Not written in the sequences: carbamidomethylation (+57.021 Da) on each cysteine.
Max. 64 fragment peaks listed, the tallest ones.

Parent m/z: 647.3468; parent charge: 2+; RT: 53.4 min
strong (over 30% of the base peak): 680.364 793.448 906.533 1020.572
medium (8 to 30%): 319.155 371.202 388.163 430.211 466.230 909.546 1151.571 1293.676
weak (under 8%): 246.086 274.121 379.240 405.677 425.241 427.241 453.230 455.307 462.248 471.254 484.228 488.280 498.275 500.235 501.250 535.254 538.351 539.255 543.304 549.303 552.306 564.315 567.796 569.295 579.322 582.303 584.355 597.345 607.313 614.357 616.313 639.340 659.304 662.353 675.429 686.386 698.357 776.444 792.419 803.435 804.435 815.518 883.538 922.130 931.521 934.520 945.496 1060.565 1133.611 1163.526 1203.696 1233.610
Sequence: AAMNILTIFGDK
ID confidence: confident
Matched intensity: 59%
Backbone bonds with an ion: 6 of 11
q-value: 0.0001
Taxon: Flavobacterium johnsoniae
Stretches of unproven order: A1-M3, F9-K12
Peak annotations: 274.121: b(3) | 388.163: b(4) | 430.211: int(AMNI) | 466.230: y(4) | 484.228: b(5)-NH3 | 501.250: b(5) | 567.796: y(10)-NH3^2 | 579.322: y(5) | 662.353: y(6)-H2O | 680.364: y(6) | 698.357: b(7)-NH3 | 793.448: y(7) | 906.533: y(8) | 1020.572: y(9) | 1133.611: y(10)-H2O

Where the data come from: The sample analysed here came from Flavobacterium johnsoniae. Proteins were digested with trypsin. Instrument for these spectra: timsTOF Pro.